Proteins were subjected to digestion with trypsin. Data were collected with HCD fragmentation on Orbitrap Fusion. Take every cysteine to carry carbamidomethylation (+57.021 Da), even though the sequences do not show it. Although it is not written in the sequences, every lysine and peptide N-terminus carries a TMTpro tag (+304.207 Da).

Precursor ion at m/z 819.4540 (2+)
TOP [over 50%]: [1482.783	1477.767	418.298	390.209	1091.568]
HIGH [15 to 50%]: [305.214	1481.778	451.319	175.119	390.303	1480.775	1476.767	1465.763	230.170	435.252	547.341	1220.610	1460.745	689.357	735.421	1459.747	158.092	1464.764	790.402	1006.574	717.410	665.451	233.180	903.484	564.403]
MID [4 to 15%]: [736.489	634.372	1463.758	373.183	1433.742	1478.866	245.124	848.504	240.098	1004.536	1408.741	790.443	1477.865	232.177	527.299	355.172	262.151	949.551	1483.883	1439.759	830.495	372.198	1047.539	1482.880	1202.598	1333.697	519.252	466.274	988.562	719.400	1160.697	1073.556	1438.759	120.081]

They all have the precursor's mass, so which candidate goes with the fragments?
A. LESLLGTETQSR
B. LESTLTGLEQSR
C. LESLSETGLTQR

Answer: B
How many b and y ions match? 9 for A, 17 for B and 7 for C.

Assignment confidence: very high
Ions assigned:
  175.12 y1
  262.15 y2
  390.21 y3
  519.25 y4
  689.36 y6
  790.40 y7
  903.48 y8
  1004.54 y9
  1091.57 y10
  1220.61 y11
  418.30 b1
  547.34 b2
  634.37 b3
  735.42 b4
  848.50 b5
  949.55 b6
  1006.57 b7
  158.09 y1-NH3
  245.12 y2-NH3
  372.20 y3-H2O
  373.18 y3-NH3
  1073.56 y10-H2O
  1202.60 y11-H2O
  717.41 b4-H2O
  830.50 b5-H2O
  988.56 b7-H2O
  390.30 a1
  305.21 whole tag